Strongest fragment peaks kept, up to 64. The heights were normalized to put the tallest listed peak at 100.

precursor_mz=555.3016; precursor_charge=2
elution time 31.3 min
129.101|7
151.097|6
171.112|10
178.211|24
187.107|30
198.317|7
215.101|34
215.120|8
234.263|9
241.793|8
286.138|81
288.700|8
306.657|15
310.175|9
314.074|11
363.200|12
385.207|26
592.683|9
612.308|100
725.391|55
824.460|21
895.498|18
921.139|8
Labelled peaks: 612.308 y5 | 306.657 y5++ | 725.391 y6 | 363.200 y6++ | 824.460 y7 | 895.498 y8 | 215.101 b2 | 286.138 b3 | 385.207 b4 | 187.107 a2 | 171.112 internal VA
Putative peptide: DVAVLPENPR
ID confidence: fairly high, 90%
Could also be: none
Mods: none; Mass error: +0.9 ppm; Share of listed intensity explained: 78%; From protein: Uncharacterized protein (MSMEI_1229, I7F7Z3); Location: 316-325; Species: Mycolicibacterium smegmatis

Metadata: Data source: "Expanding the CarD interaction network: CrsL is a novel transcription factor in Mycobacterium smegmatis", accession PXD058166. Derived from Mycolicibacterium smegmatis. Protease for the digest: trypsin. Fragmentation was carried out by HCD, with Orbitrap Fusion Lumos as the instrument.